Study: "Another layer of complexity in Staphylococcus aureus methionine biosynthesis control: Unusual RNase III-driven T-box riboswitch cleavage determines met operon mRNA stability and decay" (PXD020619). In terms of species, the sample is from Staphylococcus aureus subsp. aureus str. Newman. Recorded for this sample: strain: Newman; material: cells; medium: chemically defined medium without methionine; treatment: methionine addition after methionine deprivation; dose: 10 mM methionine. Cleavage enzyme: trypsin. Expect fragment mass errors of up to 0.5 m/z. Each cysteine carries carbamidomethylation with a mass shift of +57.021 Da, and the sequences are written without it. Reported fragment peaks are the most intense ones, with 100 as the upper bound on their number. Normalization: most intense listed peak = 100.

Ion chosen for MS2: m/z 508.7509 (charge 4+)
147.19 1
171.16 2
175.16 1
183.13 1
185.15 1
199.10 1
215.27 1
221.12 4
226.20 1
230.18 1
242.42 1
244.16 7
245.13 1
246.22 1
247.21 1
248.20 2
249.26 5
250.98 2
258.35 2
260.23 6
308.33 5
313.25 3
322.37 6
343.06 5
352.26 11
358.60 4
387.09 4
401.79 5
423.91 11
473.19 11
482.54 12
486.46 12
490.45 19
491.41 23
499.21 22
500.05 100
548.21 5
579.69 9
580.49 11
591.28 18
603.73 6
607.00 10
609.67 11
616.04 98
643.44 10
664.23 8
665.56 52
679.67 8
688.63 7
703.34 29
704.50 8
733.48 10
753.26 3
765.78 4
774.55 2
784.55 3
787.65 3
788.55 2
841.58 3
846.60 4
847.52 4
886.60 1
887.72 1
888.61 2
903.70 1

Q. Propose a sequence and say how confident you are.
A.
1. KEAQAETDKSAAVSNEEPK (prob. 99%)

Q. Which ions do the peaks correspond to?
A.
m/z 244.16: y2
m/z 703.34: y6
m/z 352.26: y6++
m/z 401.79: y7++
m/z 688.63: y13++
m/z 665.56: b13++
m/z 765.78: b15++
m/z 607.00: b12-H2O++
m/z 473.19: y9++ or b14+++
m/z 580.49: y11++ or b11++
m/z 616.04: b12++ or y5
m/z 704.50: y6 isotope

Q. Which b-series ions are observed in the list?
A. b13 and b15.

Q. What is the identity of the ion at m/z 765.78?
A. The m/z 765.78 peak is b15++, meaning the first 15 residues (KEAQAETDKSAAVSN), charge 2+.